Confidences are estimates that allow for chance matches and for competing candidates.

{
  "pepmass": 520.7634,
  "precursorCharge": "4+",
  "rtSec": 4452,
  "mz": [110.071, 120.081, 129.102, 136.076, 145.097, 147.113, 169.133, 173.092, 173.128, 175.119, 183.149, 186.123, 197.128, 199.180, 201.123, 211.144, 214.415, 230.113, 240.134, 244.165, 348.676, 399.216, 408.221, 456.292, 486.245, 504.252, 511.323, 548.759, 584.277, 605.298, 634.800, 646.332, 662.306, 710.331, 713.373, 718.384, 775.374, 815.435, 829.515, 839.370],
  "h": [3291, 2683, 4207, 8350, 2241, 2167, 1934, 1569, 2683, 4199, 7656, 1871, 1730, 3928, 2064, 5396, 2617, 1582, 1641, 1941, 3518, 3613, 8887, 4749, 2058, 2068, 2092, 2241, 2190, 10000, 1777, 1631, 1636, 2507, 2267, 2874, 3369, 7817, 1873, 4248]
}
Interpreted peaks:
| m/z | ion |
|---|---|
| 110.07 | Imm-H |
| 136.08 | Imm-Y |
| 175.12 | y1 |
| 186.12 | b2 |
| 230.11 | int TAG |
| 348.68 | b6-NH3++ |
| 486.25 | b4 |
| 548.76 | y9++ |
| 584.28 | y10++ |
| 634.80 | y11++ |
| 646.33 | y5-CH4SO |
| 710.33 | y5 |
| 713.37 | b6 |
| 775.37 | y6-CH4SO |
| 839.37 | y6 |
Putative peptide: KGHYLNVTAGTVEEM[Oxidation]MKR
Certainty: 55%
Other possibilities: KGHYLNVTAGTVEEMM[Oxidation]KR 45%
Precursor neutral mass: 2079.024 Da

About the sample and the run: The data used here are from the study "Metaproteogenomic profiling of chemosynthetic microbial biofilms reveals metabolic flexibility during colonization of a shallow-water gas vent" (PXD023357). Digested with trypsin.